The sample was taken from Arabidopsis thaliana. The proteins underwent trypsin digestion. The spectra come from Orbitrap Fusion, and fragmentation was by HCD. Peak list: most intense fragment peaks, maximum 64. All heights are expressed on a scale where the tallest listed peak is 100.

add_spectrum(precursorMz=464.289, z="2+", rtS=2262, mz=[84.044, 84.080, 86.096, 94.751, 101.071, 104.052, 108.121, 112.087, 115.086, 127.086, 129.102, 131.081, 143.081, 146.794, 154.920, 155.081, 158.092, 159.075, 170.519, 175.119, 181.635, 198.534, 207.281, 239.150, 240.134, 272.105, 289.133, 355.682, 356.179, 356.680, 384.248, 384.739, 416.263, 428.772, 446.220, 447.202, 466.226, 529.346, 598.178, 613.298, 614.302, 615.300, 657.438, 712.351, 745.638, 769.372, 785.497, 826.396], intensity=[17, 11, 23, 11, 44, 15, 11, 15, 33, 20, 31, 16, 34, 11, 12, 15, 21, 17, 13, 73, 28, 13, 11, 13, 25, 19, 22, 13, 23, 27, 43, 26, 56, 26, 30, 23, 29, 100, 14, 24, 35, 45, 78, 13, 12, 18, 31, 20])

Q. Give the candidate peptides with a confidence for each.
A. AAQKILQR
Confidence: near certain, 99%

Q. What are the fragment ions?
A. imm(Q-NH3) at 84.044, imm(K-NH3) at 84.080, imm(L/I) at 86.096, imm(Q) at 101.071, imm(R-NH3) at 112.087, a2 at 115.086, b2 at 143.081, y1-NH3 at 158.092, y1 at 175.119, y6-NH3^2+ at 384.739, y3 at 416.263, y7^2+ at 428.772, y4 at 529.346, y5 at 657.438, y6 at 785.497

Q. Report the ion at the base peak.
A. At m/z 529.346: y4, corresponding to the last 4 residues (ILQR), charge 1+.